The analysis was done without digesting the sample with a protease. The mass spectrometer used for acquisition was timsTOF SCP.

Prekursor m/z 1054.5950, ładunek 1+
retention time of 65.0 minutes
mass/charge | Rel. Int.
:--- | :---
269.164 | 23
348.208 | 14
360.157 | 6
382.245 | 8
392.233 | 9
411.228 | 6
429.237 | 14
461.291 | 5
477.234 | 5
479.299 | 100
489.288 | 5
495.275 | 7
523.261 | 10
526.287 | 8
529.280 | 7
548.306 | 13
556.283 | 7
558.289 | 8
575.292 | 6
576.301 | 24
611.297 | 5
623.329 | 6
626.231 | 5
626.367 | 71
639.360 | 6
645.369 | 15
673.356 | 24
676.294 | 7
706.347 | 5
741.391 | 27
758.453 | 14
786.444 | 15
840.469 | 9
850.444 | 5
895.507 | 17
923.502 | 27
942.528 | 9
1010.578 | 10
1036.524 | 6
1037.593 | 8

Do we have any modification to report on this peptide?
No modifications to list.

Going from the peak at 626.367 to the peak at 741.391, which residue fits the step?
The residue mass of aspartate (D) is 115.027, which matches the gap of 115.024.

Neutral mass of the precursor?
1053.588 Da, which is the difference m/z − 1.00728 multiplied by 1.

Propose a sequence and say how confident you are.
TLVDFPLHL
Est. probability: 99%
Not ruled out: none

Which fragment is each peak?
y2 = 269.164, int. PLH = 348.208, int. DFP = 360.157, y3 = 382.245, b4-H2O = 411.228, b4 = 429.237, y4-H2O = 461.291, y4 = 479.299, int. FPLH = 495.275, a5 = 548.306, b5-H2O = 558.289, b5 = 576.301, y5 = 626.367, a6 = 645.369, b6 = 673.356, y6 = 741.391, a7 = 758.453, b7 = 786.444, y7 = 840.469, a8 = 895.507, b8 = 923.502

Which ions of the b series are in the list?
b4, b5, b6, b7 and b8.

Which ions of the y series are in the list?
y2, y3, y4, y5, y6 and y7.

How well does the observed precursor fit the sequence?
The theoretical m/z is 1054.5932, which gives an error of +1.7 ppm.

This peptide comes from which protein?
MAP kinase-activating death domain protein (MADD, Q8WXG6), residues 291 to 299.